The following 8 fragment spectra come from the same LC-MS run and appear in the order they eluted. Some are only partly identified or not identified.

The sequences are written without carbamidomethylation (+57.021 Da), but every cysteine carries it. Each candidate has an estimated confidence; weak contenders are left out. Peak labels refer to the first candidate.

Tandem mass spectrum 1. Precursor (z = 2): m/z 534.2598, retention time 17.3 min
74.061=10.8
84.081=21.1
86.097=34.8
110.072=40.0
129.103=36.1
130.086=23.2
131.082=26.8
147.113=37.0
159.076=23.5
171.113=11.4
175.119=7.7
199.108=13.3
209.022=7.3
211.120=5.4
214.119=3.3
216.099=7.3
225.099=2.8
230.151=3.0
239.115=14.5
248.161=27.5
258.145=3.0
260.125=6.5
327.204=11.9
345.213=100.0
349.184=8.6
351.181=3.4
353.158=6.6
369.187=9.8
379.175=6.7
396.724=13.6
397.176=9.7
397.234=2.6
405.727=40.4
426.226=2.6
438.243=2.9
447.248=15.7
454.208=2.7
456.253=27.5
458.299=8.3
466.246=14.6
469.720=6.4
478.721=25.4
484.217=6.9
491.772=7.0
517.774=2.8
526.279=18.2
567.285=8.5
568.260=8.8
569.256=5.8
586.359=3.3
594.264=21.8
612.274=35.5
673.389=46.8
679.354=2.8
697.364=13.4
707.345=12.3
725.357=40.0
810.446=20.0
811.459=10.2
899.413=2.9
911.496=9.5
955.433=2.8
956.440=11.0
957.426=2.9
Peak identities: no assignments
Candidates: not identified

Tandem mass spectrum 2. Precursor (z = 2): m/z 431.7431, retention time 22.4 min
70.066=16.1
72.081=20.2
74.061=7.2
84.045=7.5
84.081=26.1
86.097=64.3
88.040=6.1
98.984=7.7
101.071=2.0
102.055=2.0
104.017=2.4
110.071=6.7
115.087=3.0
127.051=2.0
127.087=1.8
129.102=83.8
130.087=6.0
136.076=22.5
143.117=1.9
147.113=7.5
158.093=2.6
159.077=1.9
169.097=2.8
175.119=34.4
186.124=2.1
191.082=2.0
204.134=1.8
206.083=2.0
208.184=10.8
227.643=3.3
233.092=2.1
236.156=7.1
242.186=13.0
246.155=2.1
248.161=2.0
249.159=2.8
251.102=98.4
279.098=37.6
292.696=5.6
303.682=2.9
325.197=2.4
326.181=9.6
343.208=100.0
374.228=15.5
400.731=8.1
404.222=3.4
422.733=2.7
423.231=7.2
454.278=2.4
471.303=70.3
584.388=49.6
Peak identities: 175.119: y1 | 246.155: y2 | 343.208: y3 | 471.303: y4 | 236.156: y4^2 | 584.388: y5 | 292.696: y5^2 | 374.228: y6^2 | 279.098: b2 | 158.093: y1-NH3 | 325.197: y3-H2O | 326.181: y3-NH3 | 454.278: y4-NH3 | 227.643: y4-NH3^2 | 88.040: a1 | 251.102: a2 | 422.733: p-H2O^2 | 423.231: p-NH3^2 | 169.097: int(PA) | 242.186: int(LK) | 70.066: Imm-P | 84.081: Imm-K-NH3 | 86.097: Imm-L/I | 136.076: Imm-Y
Candidates:
  DYLKPAR	95%
Bond coverage: 6 of 6

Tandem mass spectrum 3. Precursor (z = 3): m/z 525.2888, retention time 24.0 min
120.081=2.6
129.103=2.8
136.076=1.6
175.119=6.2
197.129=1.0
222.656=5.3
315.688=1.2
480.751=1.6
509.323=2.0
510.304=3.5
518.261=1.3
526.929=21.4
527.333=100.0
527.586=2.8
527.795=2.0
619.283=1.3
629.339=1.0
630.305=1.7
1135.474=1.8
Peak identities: no assignments
Candidates: unknown

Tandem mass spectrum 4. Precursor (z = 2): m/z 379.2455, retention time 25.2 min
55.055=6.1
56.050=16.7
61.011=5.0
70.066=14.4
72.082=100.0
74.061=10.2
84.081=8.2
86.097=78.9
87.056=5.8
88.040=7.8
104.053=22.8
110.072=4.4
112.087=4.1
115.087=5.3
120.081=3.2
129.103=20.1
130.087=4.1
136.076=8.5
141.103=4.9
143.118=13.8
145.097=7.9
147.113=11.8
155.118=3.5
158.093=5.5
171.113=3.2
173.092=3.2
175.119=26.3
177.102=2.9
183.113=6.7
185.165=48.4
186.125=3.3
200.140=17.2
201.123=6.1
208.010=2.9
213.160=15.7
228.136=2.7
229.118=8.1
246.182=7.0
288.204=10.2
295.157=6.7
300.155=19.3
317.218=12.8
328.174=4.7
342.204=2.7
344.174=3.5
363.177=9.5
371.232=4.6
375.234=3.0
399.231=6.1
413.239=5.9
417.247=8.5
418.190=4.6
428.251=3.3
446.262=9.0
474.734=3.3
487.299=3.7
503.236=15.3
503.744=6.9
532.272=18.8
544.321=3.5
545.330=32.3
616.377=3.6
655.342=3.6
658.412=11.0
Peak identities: 147.113: y1 | 246.182: y2 | 317.218: y3 | 446.262: y4 | 545.330: y5 | 658.412: y6 | 213.160: b2 | 129.103: y1-H2O | 130.087: y1-NH3 | 428.251: y4-H2O | 185.165: a2 | 143.118: int(AV-CO) | 171.113: int(AV) | 201.123: int(VE-CO) | 229.118: int(VE) | 300.155: int(VEA) | 342.204: int(LVE) | 413.239: int(LVEA) | 72.082: Imm-V | 84.081: Imm-K-NH3 | 86.097: Imm-L/I
Candidates:
  VLVEAVK	95%
Bond coverage: 6 of 6

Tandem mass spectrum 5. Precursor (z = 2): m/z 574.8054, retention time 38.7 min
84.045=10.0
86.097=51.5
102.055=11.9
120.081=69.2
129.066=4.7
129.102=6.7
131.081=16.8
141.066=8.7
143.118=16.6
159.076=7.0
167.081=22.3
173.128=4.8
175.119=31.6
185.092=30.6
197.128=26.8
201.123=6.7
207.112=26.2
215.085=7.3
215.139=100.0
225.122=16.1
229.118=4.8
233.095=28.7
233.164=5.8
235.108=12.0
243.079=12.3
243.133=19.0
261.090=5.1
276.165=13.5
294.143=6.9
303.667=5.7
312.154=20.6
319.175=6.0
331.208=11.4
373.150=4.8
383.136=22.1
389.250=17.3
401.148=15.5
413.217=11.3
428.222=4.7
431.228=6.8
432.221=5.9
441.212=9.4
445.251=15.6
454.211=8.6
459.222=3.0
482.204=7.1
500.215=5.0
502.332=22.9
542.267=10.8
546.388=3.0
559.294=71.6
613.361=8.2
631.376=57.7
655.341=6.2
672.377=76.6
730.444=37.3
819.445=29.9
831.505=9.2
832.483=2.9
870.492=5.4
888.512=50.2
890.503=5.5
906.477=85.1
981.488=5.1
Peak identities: 175.119: y1 | 331.208: y3 | 445.251: y4 | 559.294: y5 | 672.377: y6 | 819.445: y7 | 906.477: y8 | 243.133: b2 | 428.222: y4-NH3 | 542.267: y5-NH3 | 225.122: b2-H2O | 312.154: b3-H2O | 459.222: b4-H2O | 102.055: a1 | 215.139: a2 | 173.128: int(LS-CO) | 201.123: int(LS) | 207.112: int(SF-CO) | 235.108: int(SF) | 84.045: Imm-E-H2O | 86.097: Imm-L/I | 120.081: Imm-F
Candidates:
  ELSFLNNGVR	99%
Bond coverage: 7 of 9
Probably mixed in: EMGTVELLTR/2 at m/z 574.80, with 261.090: b2 | 276.165: y2 | 389.250: y3 | 502.332: y4 | 631.376: y5 | 730.444: y6 | 888.512: y8

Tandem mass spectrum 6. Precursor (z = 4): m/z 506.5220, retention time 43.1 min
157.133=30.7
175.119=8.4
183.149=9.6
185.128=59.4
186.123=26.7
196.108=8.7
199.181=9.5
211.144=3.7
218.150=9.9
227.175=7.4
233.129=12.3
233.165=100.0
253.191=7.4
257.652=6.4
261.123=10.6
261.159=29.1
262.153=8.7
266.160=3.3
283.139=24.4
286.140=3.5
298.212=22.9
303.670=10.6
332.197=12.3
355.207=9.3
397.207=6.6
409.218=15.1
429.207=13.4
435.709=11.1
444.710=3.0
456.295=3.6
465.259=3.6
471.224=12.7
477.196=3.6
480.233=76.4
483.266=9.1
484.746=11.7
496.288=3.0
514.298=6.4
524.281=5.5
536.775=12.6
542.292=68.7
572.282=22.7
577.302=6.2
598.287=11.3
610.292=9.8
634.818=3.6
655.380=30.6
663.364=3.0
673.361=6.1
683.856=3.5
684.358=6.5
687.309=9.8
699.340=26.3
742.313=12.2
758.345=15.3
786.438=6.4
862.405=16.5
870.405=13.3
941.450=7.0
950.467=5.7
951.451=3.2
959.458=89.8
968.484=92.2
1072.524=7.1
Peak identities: no assignments
Candidates: not identified
A peptide near this m/z would explain some peaks: AGKGDIIVNGKPIADYFSR/4 at m/z 506.03, with 175.119: y1 | 262.153: y2 | 409.218: y3 | 429.207: b5 | 542.292: b6 | 572.282: y4 | 655.380: b7 | 687.309: y5 | 758.345: y6 | 968.484: y8

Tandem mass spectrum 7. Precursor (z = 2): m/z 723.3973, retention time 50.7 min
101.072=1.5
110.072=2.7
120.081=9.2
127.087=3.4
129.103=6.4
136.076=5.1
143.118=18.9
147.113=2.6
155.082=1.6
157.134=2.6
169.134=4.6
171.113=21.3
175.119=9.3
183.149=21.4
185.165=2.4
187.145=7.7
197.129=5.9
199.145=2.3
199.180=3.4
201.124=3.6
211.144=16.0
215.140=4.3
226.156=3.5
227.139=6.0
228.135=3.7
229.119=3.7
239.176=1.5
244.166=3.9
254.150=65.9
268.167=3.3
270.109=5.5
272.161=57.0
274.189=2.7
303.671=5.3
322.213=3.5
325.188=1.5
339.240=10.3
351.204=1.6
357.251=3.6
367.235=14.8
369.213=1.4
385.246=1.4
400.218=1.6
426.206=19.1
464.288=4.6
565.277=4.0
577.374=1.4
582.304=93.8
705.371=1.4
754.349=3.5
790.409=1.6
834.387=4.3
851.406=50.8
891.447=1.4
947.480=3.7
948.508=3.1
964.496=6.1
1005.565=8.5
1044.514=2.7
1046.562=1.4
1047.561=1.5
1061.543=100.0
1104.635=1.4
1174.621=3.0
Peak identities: 175.119: y1 | 964.496: y8 | 1061.543: y9 | 1174.621: y10 | 272.161: b3 | 385.246: b4 | 947.480: y8-NH3 | 1044.514: y9-NH3 | 254.150: b3-H2O | 367.235: b4-H2O | 464.288: b5-H2O | 157.134: a2 | 244.166: a3 | 357.251: a4 | 183.149: int(LP-CO) | 201.124: int(SL) | 211.144: int(LP) | 369.213: int(ASLP) | 101.072: Imm-Q
Candidates:
  IASLPQTM[Oxidation]SVRAR	30%

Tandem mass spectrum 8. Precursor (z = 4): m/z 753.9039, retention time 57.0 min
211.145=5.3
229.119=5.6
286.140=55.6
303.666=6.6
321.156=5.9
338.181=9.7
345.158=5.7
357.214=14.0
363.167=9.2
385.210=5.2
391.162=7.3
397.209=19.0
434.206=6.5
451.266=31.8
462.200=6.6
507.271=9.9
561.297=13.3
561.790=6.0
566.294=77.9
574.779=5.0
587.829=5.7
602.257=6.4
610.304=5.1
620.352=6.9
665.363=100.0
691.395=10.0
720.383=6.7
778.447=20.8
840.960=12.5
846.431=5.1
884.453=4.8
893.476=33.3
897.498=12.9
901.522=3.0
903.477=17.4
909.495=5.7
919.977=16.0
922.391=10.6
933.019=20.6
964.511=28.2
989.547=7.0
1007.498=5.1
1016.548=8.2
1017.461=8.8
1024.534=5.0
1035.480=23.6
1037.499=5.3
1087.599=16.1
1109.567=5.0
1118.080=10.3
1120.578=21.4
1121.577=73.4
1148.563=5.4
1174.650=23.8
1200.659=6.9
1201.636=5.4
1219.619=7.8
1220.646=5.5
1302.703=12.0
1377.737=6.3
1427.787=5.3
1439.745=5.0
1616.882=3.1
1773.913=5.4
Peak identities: no assignments
Candidates: no reliable match

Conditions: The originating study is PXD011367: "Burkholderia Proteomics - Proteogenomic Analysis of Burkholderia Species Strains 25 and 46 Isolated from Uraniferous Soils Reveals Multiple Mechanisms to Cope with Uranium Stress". The biological source of the sample is Burkholderia sp. H5.7(2011). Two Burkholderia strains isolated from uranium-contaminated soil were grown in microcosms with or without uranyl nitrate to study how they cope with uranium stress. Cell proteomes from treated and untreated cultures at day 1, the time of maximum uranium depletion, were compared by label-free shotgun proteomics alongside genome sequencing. Sample details: strain: SRS-46; genome: SAMN08567954; material: cells; treatment: untreated (no uranium); dose: 0 µM uranium; time: 1 day; medium: 4 M medium with 0.04% yeast extract. Proteolysis: trypsin. Which instrument? Q Exactive.